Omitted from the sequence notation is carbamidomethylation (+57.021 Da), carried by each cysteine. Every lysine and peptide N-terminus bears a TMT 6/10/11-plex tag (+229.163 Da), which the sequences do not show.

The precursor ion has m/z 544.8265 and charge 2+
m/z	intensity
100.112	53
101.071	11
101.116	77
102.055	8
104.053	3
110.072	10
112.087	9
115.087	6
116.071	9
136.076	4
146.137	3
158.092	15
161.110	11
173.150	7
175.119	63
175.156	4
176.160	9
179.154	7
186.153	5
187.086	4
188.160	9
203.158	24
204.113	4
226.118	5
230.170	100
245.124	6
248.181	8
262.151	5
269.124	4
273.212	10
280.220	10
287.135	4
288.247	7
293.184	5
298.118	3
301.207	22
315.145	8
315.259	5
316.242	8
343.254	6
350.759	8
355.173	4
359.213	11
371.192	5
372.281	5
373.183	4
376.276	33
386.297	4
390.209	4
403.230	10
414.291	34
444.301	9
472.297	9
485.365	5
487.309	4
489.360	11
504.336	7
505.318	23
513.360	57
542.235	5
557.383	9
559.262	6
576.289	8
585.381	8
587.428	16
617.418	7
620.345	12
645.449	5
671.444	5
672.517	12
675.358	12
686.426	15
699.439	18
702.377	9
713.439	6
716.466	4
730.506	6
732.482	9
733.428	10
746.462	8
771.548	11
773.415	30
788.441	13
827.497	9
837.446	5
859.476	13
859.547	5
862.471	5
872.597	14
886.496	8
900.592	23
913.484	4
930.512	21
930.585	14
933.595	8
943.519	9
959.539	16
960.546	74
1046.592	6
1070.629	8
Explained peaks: 101.071 is immonium Q, 112.087 is immonium R-NH3, 158.092 is y1-NH3, 175.119 is y1, 230.170 is whole tag, 245.124 is y2-NH3, 262.151 is y2, 273.212 is a1, 301.207 is b1, 373.183 is y3-NH3, 386.297 is a2, 390.209 is y3, 414.291 is b2, 485.365 is a3, 513.360 is b3, 559.262 is y4-NH3, 576.289 is y4, 671.444 is a4, 675.358 is y5, 699.439 is b4, 788.441 is y6, 827.497 is b5
Leading candidate: AIVWQSR
Conf.: very high, 99%
Could also be: none
Modified residues: only the fixed ones
Elemental formula: C47[13C]4H82N13[15N]O12
Error: +4.0 ppm
Bonds covered: 6 of 6
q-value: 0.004
Protein match: Glycerol kinase (glpK, P63741)
Protein positions: 99-105

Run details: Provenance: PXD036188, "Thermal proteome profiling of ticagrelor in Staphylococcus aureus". The biological source of the sample is Staphylococcus aureus. Conditions of this sample: tmt mix: ticagrelor doses and temperatures (2D thermal proteome profiling). The protein sample was treated with trypsin for digestion. The instrument used was Q Exactive.